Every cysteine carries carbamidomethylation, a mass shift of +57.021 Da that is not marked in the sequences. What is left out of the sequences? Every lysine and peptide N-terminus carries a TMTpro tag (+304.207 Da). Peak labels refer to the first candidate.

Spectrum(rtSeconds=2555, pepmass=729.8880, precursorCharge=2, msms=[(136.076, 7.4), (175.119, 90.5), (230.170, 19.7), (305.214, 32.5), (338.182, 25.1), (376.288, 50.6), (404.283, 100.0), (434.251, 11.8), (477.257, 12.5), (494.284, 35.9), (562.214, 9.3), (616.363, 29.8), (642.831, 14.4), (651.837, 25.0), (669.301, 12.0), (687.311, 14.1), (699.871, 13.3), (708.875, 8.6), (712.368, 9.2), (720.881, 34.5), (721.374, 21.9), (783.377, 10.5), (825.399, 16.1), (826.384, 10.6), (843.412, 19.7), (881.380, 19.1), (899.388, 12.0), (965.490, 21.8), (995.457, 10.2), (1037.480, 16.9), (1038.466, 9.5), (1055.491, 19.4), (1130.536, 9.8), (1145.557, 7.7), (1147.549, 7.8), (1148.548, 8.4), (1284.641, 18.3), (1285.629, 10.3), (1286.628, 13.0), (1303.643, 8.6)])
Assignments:
136.08 → imm(Y)
175.12 → y1
305.21 → tag ion
376.29 → a1
404.28 → b1
477.26 → y3-NH3
494.28 → y3
562.21 → int. PDFSD
616.36 → b3
642.83 → b8^2
720.88 → precursor-H2O^2
721.37 → precursor-NH3^2
825.40 → y6-H2O
826.38 → y6-NH3
843.41 → y6
965.49 → b6
1037.48 → y8-H2O
1038.47 → y8-NH3
1055.49 → y8
Leading candidate: VPDFSDYRR
Probability correct: 0.98
Mods: only the fixed ones
Molecular formula: C59[13C]7H100N16[15N]2O19
Mass error: +1.8 ppm
Bond coverage: 4 of 8
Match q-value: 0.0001
From protein: Cytochrome b-c1 complex subunit Rieske, mitochondrial (Uqcrfs1, Q9CR68)
Precursor neutral mass: 1457.761 Da

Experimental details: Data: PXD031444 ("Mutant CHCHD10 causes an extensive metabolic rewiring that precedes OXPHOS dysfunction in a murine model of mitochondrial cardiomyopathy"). The sample material stems from Mus musculus. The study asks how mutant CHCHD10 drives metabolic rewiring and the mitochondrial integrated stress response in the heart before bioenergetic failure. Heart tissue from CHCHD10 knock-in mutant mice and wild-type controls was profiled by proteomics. Enzyme: trypsin. Fragment spectra were generated by HCD and measured on Orbitrap Fusion Lumos.